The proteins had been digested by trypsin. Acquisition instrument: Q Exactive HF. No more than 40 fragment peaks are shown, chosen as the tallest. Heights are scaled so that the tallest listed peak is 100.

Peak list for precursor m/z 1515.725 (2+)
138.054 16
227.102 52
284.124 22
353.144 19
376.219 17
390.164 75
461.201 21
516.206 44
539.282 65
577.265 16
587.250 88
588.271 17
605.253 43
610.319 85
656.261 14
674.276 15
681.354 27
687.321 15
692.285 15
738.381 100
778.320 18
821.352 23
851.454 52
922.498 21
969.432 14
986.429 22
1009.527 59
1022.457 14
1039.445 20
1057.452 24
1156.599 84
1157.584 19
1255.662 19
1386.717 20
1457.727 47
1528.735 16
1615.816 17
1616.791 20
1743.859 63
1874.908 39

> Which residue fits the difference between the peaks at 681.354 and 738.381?
Gap: 57.027 | Match: glycine (G) | Residue mass: 57.021

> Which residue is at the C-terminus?
The residue is lysine (K).

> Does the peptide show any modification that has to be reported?
Modifications to report: none.

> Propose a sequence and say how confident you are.
SGPEYASFFAVMGASAAMVFSALGAAYGTAK (99%)

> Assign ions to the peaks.
ion	m/z
y(4)	376.219
y(5)	539.282
y(6)	610.319
y(7)	681.354
y(8)	738.381
y(9)	851.454
y(10)	922.498
y(11)	1009.527
y(12)	1156.599
y(13)	1255.662
y(14)	1386.717
y(15)	1457.727
y(17)	1615.816
y(19)	1743.859
y(20)	1874.908
b(6)	605.253
b(7)	692.285
b(9)	986.429
b(10)	1057.452
b(4)-H2O	353.144
b(5)-H2O	516.206
b(6)-H2O	587.250
b(7)-H2O	674.276
b(8)-H2O	821.352
b(10)-H2O	1039.445
int(PE)	227.102
int(GPE)	284.124
int(PEY)	390.164
int(PEYA)	461.201

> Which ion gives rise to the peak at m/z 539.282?
Ion y(5) is the peak at m/z 539.282: the last 5 residues (YGTAK), charge 1+.

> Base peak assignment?
Assignment for m/z 738.381: y(8), i.e. the last 8 residues (GAAYGTAK), charge 1+.

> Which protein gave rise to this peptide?
V-type proton ATPase 16 kDa proteolipid subunit c (ATP6V0C, P27449), residues 6 to 36.